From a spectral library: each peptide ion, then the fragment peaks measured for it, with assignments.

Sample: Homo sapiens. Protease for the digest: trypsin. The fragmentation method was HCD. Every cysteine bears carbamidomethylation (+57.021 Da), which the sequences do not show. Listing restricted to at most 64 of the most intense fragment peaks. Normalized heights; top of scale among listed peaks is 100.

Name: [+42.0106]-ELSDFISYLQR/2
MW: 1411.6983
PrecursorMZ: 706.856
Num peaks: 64
102.055 10 imm. E
104.132 2
115.955 2
120.081 16 imm. F
126.055 5
128.107 6
129.102 3
136.076 3 imm. Y
144.066 24 a1
173.128 2 internal LS-CO
175.119 10 y1
186.840 2
195.781 2
199.180 3
201.123 4 internal LS
203.066 3 internal SD
204.285 2
219.150 3
221.128 9
233.166 2
235.108 3
239.139 32
249.124 10
257.150 65 a2
267.134 19 b2-H2O
285.144 21 b2
286.152 4 y2-NH3
297.366 2
303.178 4 y2
322.138 2
336.157 4
350.135 4 internal SDF
354.167 5 b3-H2O
372.177 6 b3
407.872 2
416.261 9 y3
433.170 2
451.183 11
469.194 9 b4-H2O
487.201 20 b4
525.144 2
579.324 11 y4
606.280 6
616.262 3 b5-H2O
628.877 3
666.357 76 y5
683.397 3
693.394 2
712.193 2
759.219 2
779.440 43 y6
779.563 2
795.360 2
901.030 2
926.513 36 y7
990.300 2
1041.534 38 y8
1110.575 3
1128.567 100 y9
1168.448 2
1189.307 3
1189.599 2
1241.669 6
1399.904 2
Confidence: confident, 99%

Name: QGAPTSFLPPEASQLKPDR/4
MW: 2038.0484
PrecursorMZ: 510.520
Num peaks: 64
102.056 16 imm. E
120.081 56 imm. F
129.102 33
130.050 4
147.113 5
175.119 26 y1
176.020 6
185.165 9
187.072 6
194.031 6
197.129 17
199.108 9 internal PT
199.181 5
200.139 6
207.113 4 internal SF-CO
213.160 7
215.139 12
225.123 8
227.103 9 internal PE
235.108 5 internal SF
243.134 10
257.125 5 b3
268.129 5
275.208 10
298.103 5
298.140 5 internal PEA
316.114 5
324.155 4 internal PPE
354.166 4
380.871 10 y10^3
387.199 22 y3
413.223 47 y11^3
448.783 10
457.755 5 y8^2
498.316 10
507.223 5
515.297 7 y4
522.281 4 y9^2
522.780 5 y9^2 13C
524.246 12 b6-H2O
540.228 4
542.258 10 b6
550.299 5
554.859 6
558.240 4
561.267 4
562.293 4 y10-NH3^2
570.805 59 y10^2
584.340 16
619.328 100 y11^2
628.380 5 y5
654.290 4
661.328 4 a7
671.315 11 b7-H2O
672.300 5 b7-NH3
687.284 5
689.326 23 b7
783.473 4
843.467 7 y7
896.556 5
897.574 4
914.506 9 y8
1043.554 6 y9
1140.602 9 y10
Confidence: confident, 99%

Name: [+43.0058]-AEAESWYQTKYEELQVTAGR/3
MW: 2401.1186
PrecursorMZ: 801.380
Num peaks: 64
173.092 15 internal TA
173.128 23 internal VT-CO
175.086 11
175.119 46 y1
198.087 12
201.087 38 internal EA
201.123 14 internal VT
216.097 10 a2
230.149 12 internal TK
232.140 17 y2
234.124 17
244.093 70 b2
270.108 10
274.119 16 internal SW
287.134 10 a3
292.129 12 internal YQ
303.176 18 y3
313.114 9
314.674 15
315.129 43 b3
315.170 9
329.182 12 internal QVT
331.124 12
345.119 11
361.182 14
404.226 51 y4
444.181 27
503.295 49 y5
513.194 15 b5-H2O
531.290 17
549.306 18
614.326 11 y6-NH3
628.342 100
631.353 44 y6
679.878 13
737.401 9
744.442 27 y7
745.435 12
753.388 11 y13-NH3^2
791.405 42
849.407 11
855.353 11
873.480 35 y8
874.459 26
875.445 10
925.550 15
936.967 12
938.438 11
945.483 9
975.484 10
979.977 9 y16^2
980.478 14 y16^2 13C
984.500 8 y9-H2O
1002.518 33 y9
1026.438 10
1027.443 12
1075.573 9
1076.563 16
1126.504 9
1165.584 46 y10
1277.616 11
1293.677 18 y11
1394.731 23 y12
1522.775 10 y13
Confidence: confident, 99%